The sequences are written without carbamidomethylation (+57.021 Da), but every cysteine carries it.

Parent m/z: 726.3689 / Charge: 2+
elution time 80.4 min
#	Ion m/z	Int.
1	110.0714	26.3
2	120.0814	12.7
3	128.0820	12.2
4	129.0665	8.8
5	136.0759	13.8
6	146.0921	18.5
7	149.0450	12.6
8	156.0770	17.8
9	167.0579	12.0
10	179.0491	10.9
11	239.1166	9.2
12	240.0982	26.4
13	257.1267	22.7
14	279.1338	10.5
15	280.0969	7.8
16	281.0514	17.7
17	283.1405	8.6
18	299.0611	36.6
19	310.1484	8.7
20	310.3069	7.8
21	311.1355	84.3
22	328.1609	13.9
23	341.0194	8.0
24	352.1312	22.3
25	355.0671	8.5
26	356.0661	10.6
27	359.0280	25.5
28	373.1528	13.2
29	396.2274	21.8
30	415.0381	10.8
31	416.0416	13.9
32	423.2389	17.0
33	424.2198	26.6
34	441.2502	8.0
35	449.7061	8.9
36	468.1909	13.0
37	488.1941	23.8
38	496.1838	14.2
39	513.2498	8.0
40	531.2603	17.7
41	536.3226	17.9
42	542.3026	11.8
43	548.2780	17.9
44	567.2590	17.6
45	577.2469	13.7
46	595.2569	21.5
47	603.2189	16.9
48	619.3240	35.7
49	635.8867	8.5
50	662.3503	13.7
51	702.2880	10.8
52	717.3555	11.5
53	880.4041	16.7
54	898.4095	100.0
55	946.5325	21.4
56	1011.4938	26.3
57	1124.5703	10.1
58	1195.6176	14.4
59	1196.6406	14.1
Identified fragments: y10 = 1124.5703 | y11 +A = 1195.6176 | b2 +QQ = 257.1267 | b3 +A = 328.1609 | b4 +L = 441.2502 | b10 = 1011.4938 | b2-H2O = 239.1166 | b2-NH3 = 240.0982 | b3-H2O = 310.1484 | b3-NH3 = 311.1355 | b4-H2O = 423.2389 | b4-NH3 = 424.2198 | p-H2O++ = 717.3555 | imm H = 110.0714
Rank 1: QQALAVSTDPEHR
Confidence in the match: 65%
Measured neutral mass: 1450.723 Da

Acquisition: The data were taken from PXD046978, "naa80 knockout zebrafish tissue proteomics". The specimen is from Danio rerio. The sample: material: gut; genotype: wild type. Peptides were produced with trypsin as the protease. The peptide ions were fragmented by HCD; the mass spectrometer was Orbitrap Exploris 480.